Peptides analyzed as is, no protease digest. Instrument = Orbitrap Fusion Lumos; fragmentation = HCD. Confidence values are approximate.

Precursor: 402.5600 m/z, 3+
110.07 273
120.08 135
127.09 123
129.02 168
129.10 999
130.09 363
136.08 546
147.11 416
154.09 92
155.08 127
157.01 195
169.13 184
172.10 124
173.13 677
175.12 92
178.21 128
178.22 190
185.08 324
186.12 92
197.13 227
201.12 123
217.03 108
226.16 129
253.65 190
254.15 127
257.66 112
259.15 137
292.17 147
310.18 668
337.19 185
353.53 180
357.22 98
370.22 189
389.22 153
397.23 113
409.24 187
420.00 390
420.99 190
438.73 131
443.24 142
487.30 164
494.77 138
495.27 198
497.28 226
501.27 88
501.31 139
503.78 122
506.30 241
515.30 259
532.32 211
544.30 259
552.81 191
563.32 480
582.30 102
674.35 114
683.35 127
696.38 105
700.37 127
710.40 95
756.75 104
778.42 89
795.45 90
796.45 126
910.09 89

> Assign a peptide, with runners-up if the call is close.
TVRASQGPVYK, probability 99%

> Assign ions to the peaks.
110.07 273 none
120.08 135 none
127.09 123 int(GP-CO)
129.02 168 none
129.10 999 y1-H2O
130.09 363 y1-NH3
136.08 546 Imm-Y
147.11 416 y1
154.09 92 none
155.08 127 int(GP)
157.01 195 none
169.13 184 int(PV-CO)
172.10 124 none
173.13 677 a2
175.12 92 none
178.21 128 none
178.22 190 none
185.08 324 none
186.12 92 none
197.13 227 int(PV)
201.12 123 b2
217.03 108 none
226.16 129 none
253.65 190 y4++
254.15 127 int(GPV)
257.66 112 none
259.15 137 none
292.17 147 y2-H2O
310.18 668 y2
337.19 185 none
353.53 180 none
357.22 98 b3
370.22 189 none
389.22 153 none
397.23 113 none
409.24 187 y3
420.00 390 none
420.99 190 none
438.73 131 none
443.24 142 int(RASQ)
487.30 164 a5
494.77 138 y9-NH3++
495.27 198 none
497.28 226 b5-H2O
501.27 88 none
501.31 139 none
503.78 122 none
506.30 241 y4
515.30 259 b5
532.32 211 none
544.30 259 y10-NH3++
552.81 191 y10++
563.32 480 y5
582.30 102 none
674.35 114 y6-NH3
683.35 127 b7-NH3
696.38 105 none
700.37 127 b7
710.40 95 none
756.75 104 none
778.42 89 y7
795.45 90 none
796.45 126 none
910.09 89 none

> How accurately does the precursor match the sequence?
A theoretical m/z of 402.5594 puts the error at +1.4 ppm.